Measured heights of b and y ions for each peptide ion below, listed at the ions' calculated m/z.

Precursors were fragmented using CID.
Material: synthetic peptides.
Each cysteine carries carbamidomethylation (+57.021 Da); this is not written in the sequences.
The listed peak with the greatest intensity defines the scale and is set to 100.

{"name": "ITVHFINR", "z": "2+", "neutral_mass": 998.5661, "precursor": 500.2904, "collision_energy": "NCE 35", "m_z": [175.119,215.139,226.137,275.161,289.162,314.207,343.690,356.213,393.224,402.246,413.235,443.748,451.266,549.314,598.335,686.373,711.419,785.442,825.462,886.489], "int": [4,8,1,1,8,1,82,1,91,30,1,66,21,100,13,82,4,36,6,5], "assignment": ["y1","b2","b4^2+","y4^2+","y2","b3","y5^2+","b6^2+","y6^2+","y3","b7^2+","y7^2+","b4","y4","b5","y5","b6","y6","b7","y7"]}

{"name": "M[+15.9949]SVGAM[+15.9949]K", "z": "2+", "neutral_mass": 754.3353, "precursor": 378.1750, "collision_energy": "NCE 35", "m_z": [147.113,235.075,261.141,294.148,334.143,365.185,391.165,422.207,462.202,521.275,608.307,609.237], "int": [18,46,15,9,48,18,4,100,2,56,31,14], "assignment": ["y1","b2","y5^2+","y2","b3","y3","b4","y4","b5","y5","y6","b6"]}

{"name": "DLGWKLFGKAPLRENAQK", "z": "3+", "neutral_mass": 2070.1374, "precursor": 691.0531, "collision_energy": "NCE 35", "m_z": [229.118,275.171,286.140,295.151,346.208,357.203,373.201,429.743,430.737,459.248,460.251,472.219,478.270,513.788,523.295,558.814,577.836,589.294,600.314,606.346,607.340,679.881,713.398,736.423,741.933,745.395,800.470,806.454,858.479,860.466,863.475,893.510,898.994,917.488,922.021,955.532,963.023,978.562,1026.569,1045.583,1116.620,1154.664,1211.686,1213.673,1326.757,1358.754,1471.838,1482.858,1611.901,1725.943,1796.981], "int": [5,2,6,1,2,2,1,1,1,1,6,10,14,21,1,12,6,5,7,21,18,62,12,98,3,5,100,14,10,10,9,21,15,3,60,35,85,2,11,8,6,1,2,2,2,1,1,1,1,1,1], "assignment": ["b2","y2","b3","y5^2+","y3","b6^2+","y6^2+","y7^2+","b7^2+","b8^2+","y4","b4","y8^2+","y9^2+","b9^2+","b10^2+","y10^2+","y5","b5","y11^2+","b11^2+","y12^2+","b6","y13^2+","b13^2+","y6","y14^2+","b14^2+","y7","b7","b15^2+","y15^2+","b16^2+","b8","y16^2+","y8","b17^2+","y17^2+","y9","b9","b10","y10","y11","b11","b12","y12","y13","b13","b14","b15","b16"]}

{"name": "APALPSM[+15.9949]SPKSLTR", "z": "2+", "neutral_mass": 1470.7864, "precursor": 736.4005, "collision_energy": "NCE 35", "m_z": [240.134,276.167,353.218,389.251,450.271,468.253,476.283,511.769,537.303,542.279,560.295,604.378,616.837,649.345,652.356,684.339,701.430,771.371,788.462,868.423,935.498,996.518,1022.530,1083.550,1119.583,1196.634,1232.667,1297.682,1303.704], "int": [8,2,16,2,1,2,5,2,1,1,64,1,35,1,10,4,24,3,9,2,3,2,5,1,100,2,3,4,3], "assignment": ["b3","y2","b4","y3","b5","y8^2+","y4","y9^2+","b6","b11^2+","y10^2+","y5","y11^2+","b13^2+","y12^2+","b7","y6","b8","y7","b9","y8","b10","y9","b11","y10","b12","y11","b13","y12"]}

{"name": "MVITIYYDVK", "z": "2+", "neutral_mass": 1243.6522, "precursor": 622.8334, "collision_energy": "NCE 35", "m_z": [231.116,246.181,344.171,344.200,361.208,445.248,451.237,507.779,524.271,557.313,558.332,687.335,721.395,800.419,884.459,901.467,999.486,1014.551,1098.554,1113.619], "int": [28,4,16,16,6,13,1,15,15,1,17,66,7,27,4,67,7,100,3,5], "assignment": ["b2","y2","y5^2+","b3","y3","b4","y7^2+","y8^2+","y4","y9^2+","b5","y5","b6","y6","b7","y7","b8","y8","b9","y9"]}

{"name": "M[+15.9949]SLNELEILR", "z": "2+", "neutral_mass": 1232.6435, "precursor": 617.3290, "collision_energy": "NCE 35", "m_z": [175.119,235.075,288.203,322.211,348.159,386.732,401.287,462.202,530.330,543.811,591.244,643.414,704.328,772.456,833.371,886.499,946.455,999.583,1059.539,1086.615], "int": [3,19,27,1,31,1,42,11,55,1,22,55,9,38,11,100,10,32,11,8], "assignment": ["y1","b2","y2","y5^2+","b3","y6^2+","y3","b4","y4","y9^2+","b5","y5","b6","y6","b7","y7","b8","y8","b9","y9"]}

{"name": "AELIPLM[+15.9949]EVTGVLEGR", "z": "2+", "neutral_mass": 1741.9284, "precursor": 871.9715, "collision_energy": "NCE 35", "m_z": [314.171,361.183,427.255,474.267,480.261,524.308,553.779,573.336,610.321,630.357,637.392,715.390,731.405,771.932,784.427,830.473,836.453,913.470,959.516,1012.538,1106.551,1113.586,1170.608,1219.635,1269.676,1316.688,1382.760,1429.772,1511.803,1542.856], "int": [13,2,12,9,1,1,1,2,1,7,1,11,7,3,2,3,1,1,3,3,4,3,1,1,8,100,3,2,3,1], "assignment": ["b3","y3","b4","y4","y9^2+","b5","y10^2+","y5","y11^2+","y6","b6","y13^2+","y7","y14^2+","b7","y8","y15^2+","b8","y9","b9","y10","b10","b11","y11","b12","y12","b13","y13","b14","y14"]}